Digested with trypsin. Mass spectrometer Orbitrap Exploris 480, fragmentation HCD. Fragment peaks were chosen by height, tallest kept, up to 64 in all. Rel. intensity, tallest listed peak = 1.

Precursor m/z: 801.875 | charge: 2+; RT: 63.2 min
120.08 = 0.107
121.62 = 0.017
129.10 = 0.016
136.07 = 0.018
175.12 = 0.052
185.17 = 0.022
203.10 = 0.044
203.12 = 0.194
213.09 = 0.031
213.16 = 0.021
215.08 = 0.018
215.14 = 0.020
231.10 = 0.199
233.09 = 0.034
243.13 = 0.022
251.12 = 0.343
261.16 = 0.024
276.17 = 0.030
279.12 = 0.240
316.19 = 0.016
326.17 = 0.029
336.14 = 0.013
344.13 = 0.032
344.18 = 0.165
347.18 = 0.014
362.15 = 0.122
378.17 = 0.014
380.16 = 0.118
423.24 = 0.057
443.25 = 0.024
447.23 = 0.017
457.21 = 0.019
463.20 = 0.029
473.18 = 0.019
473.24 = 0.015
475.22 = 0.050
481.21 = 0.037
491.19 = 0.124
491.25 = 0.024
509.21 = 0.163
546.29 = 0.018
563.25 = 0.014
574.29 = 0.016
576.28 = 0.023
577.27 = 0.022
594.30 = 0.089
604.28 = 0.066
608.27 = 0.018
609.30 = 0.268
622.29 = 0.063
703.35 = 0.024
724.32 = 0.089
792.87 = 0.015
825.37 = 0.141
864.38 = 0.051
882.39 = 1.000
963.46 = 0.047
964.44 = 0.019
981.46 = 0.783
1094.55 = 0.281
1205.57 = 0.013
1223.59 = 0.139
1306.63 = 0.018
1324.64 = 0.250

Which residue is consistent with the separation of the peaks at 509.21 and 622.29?
Peak-to-peak difference 113.08; matches leucine or isoleucine (L/I), residue mass 113.08.

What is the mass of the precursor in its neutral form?
The value is 1601.735 Da, the product of (m/z − 1.00728) and 2.

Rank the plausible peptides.
FMTEIVGTDGEFTR (prob. 0.99)

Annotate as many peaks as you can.
175.12 → y1
276.17 → y2
423.24 → y3
609.30 → y5
724.32 → y6
825.37 → y7
882.39 → y8
981.46 → y9
1094.55 → y10
1223.59 → y11
1324.64 → y12
279.12 → b2
380.16 → b3
509.21 → b4
622.29 → b5
864.38 → y8-H2O
963.46 → y9-H2O
964.44 → y9-NH3
1205.57 → y11-H2O
1306.63 → y12-H2O
362.15 → b3-H2O
491.19 → b4-H2O
604.28 → b5-H2O
703.35 → b6-H2O
251.12 → a2
481.21 → a4
594.30 → a5
792.87 → prec-H2O++
185.17 → int. IV-CO
203.10 → int. TE-CO
213.09 → int. TE-H2O
213.16 → int. IV
215.08 → int. MT-H2O
215.14 → int. EI-CO
231.10 → int. TE
233.09 → int. MT
243.13 → int. EI
326.17 → int. TEI-H2O
344.18 → int. TEI
378.17 → int. EFT
443.25 → int. TEIV
475.22 → int. MTEI
120.08 → imm. F

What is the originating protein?
Antifreeze protein, type I (Pden_2948, A1B688), residues 142 to 155.